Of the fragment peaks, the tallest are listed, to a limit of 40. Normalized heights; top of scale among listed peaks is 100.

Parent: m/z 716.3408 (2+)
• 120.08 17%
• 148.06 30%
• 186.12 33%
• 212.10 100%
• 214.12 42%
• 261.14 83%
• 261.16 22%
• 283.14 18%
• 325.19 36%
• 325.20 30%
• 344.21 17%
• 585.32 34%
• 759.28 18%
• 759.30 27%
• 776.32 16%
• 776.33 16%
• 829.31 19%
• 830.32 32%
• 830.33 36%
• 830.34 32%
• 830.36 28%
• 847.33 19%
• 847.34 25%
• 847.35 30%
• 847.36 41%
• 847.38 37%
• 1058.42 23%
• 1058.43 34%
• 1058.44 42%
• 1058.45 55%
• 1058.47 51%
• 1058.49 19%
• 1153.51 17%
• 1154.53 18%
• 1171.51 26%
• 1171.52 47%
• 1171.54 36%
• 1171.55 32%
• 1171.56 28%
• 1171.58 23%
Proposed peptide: NVGDEGGFAPNILE (confidence 90%)
Calculated mass: 1430.6678 Da; Precursor mass error: -0.5 ppm; Intensity explained: 39%; Cleavages seen: 6 of 13; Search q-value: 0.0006; Order taken from the database: N1-V2, G3-F8, P10-N11
Identified fragments: 120.08 [immonium F], 148.06 [y1+], 186.12 [a2+], 214.12 [b2+], 261.14 [y2+], 283.14 [int. APN], 325.19 [int. PNI], 585.32 [y5+], 759.30 [b8-NH3+], 776.32 [b8+], 830.33 [b9-NH3+], 847.36 [b9+], 1058.45 [b11+], 1171.54 [b12+]

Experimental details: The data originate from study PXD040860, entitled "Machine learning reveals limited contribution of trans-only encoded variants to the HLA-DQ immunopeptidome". organism=Homo sapiens. Sample details: run type: fraction series; strain: IHW09090; material: HLA-homozygous B lymphoblastoid cells; medium: RPMI with 15% fetal bovine serum and sodium pyruvate; extract: HLA-DQ-bound peptides (SPVL3 antibody affinity eluate); fraction: RP-HPLC fraction 23. The analysis was done without digesting the sample with a protease. Spectra were acquired on TripleTOF 5600.